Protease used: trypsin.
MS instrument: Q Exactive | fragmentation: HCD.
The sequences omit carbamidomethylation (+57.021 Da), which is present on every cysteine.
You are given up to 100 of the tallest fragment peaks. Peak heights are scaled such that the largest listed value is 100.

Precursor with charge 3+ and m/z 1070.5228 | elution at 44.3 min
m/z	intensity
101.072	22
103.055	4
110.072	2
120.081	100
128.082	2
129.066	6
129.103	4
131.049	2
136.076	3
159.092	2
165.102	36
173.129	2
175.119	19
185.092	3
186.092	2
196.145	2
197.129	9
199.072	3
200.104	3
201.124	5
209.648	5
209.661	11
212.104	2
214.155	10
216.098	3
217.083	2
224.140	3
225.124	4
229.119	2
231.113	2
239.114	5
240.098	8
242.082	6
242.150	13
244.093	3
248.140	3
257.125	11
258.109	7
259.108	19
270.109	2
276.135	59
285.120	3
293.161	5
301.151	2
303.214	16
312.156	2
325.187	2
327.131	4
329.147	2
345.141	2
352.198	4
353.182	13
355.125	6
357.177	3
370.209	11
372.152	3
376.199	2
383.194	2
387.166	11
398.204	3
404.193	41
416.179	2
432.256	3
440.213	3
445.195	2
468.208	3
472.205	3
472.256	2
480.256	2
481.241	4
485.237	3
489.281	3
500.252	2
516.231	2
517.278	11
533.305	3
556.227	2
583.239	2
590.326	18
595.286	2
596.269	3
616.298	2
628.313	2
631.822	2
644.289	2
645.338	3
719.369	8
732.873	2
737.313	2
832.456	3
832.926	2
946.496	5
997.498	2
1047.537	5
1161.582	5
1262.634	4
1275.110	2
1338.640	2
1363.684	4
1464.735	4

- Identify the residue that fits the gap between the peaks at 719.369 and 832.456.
  It works out to 113.087, which fits leucine or isoleucine (L/I) (residue mass 113.084).

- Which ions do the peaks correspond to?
  m/z 175.119: y1
m/z 303.214: y2
m/z 432.256: y3
m/z 533.305: y4
m/z 590.326: y5
m/z 719.369: y6
m/z 832.456: y7
m/z 946.496: y8
m/z 1047.537: y9
m/z 1161.582: y10
m/z 1262.634: y11
m/z 631.822: y11++
m/z 1363.684: y12
m/z 1464.735: y13
m/z 732.873: y13++
m/z 832.926: y15++
m/z 276.135: b2
m/z 404.193: b3
m/z 517.278: b4
m/z 645.338: b5
m/z 1338.640: y24-NH3++
m/z 259.108: b2-NH3
m/z 387.166: b3-NH3
m/z 500.252: b4-NH3
m/z 628.313: b5-NH3
m/z 248.140: a2
m/z 376.199: a3
m/z 489.281: a4
m/z 173.129: internal-SL-CO
m/z 199.072: internal-DT-H2O
m/z 200.104: internal-AQ
m/z 201.124: internal-SL
m/z 214.155: internal-QL-CO
m/z 216.098: internal-TN
m/z 217.083: internal-DT
m/z 229.119: internal-DL
m/z 240.098: internal-QE-H2O
m/z 242.150: internal-QL
m/z 244.093: internal-QD
m/z 257.125: internal-QQ
m/z 258.109: internal-QE
m/z 301.151: internal-TAQ
m/z 327.131: internal-QES-H2O
m/z 329.147: internal-AQE
m/z 345.141: internal-QES
m/z 357.177: internal-QDL
m/z 370.209: internal-QQL
m/z 372.152: internal-QQD
m/z 416.179: internal-DTAQ
m/z 445.195: internal-DLDT
m/z 472.205: internal-QDLD
m/z 485.237: internal-LQQD
m/z 101.072: Imm-Q
m/z 120.081: Imm-F

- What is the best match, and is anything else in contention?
  - FQQLQQDLDTAQESLTTTNTNLEGTEKR: 99%

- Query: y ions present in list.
  y1, y2, y3, y4, y5, y6, y7, y8, y9, y10, y11, y12, y13 and y15.

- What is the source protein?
  Tropomyosin (A0A1I8HY95), residues 50 to 77 (other genes whose proteins hold it: 3).

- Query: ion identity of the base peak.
  m/z 120.081 corresponds to Imm-F, i.e. the immonium ion of phenylalanine.

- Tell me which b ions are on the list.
  b2, b3, b4 and b5.